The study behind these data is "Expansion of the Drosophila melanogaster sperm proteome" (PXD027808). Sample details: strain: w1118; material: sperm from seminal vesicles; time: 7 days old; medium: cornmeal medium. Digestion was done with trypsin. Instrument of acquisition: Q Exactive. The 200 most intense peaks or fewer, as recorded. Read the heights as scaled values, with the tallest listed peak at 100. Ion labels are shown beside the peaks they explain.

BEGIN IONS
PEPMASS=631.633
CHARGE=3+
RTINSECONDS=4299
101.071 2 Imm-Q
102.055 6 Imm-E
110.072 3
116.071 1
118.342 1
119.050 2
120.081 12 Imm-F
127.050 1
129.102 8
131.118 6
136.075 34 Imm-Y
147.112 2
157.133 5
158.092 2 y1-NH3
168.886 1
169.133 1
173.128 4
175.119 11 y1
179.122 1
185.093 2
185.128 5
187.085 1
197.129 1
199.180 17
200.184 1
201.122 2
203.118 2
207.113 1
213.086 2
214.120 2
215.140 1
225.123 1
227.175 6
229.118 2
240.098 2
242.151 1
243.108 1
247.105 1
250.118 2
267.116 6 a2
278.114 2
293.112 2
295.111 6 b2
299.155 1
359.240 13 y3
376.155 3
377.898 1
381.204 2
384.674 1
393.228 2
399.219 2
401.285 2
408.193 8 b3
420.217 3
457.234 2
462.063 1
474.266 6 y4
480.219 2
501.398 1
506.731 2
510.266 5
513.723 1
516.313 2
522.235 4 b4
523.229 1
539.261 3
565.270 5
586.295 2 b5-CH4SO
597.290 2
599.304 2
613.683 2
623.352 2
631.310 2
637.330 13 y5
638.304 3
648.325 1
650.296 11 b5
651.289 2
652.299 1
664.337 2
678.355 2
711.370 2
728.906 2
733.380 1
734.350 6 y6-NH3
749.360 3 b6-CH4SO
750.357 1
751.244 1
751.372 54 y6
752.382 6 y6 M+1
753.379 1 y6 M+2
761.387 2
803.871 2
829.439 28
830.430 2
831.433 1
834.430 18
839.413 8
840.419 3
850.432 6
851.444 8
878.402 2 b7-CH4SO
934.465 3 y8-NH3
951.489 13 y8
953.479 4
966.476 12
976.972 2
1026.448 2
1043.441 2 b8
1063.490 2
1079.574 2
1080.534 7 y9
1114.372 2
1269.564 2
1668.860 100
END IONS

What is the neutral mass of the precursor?
First m/z − 1.00728, then × 3: 1891.877 Da.

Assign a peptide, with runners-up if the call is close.
M(+15.99)FLNQYETVNYDALR (0.99)

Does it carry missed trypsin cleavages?
No missed cleavages.

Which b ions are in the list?
b2, b3, b4, b5 and b8.